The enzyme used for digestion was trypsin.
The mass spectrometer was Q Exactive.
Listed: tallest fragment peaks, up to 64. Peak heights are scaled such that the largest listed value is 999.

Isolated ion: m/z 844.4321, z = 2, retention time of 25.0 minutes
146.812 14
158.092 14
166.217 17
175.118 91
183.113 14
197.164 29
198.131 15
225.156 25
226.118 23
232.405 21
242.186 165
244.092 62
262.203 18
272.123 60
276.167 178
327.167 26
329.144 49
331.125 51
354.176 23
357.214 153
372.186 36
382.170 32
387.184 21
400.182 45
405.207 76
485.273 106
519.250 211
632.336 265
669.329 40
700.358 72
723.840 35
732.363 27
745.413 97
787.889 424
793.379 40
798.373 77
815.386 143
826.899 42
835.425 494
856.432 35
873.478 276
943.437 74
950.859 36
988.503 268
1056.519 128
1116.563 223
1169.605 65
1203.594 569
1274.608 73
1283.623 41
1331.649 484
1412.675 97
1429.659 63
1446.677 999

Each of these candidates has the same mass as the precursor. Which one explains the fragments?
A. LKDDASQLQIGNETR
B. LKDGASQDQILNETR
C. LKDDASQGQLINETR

Answer: B

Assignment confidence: confident
Matched peaks:
175.12	y1
276.17	y2
405.21	y3
519.25	y4
632.34	y5
745.41	y6
873.48	y7
988.50	y8
1116.56	y9
1203.59	y10
1274.61	y11
1331.65	y12
1446.68	y13
723.84	y13²⁺
787.89	y14²⁺
242.19	b2
357.21	b3
485.27	b5
700.36	b7
815.39	b8
943.44	b9
1056.52	b10
1169.61	b11
1412.68	b13
158.09	y1-NH3
1429.66	y13-NH3
225.16	b2-NH3
798.37	b8-NH3
835.43	p-H2O²⁺
244.09	int QD
331.13	int SQD
372.19	int KDGA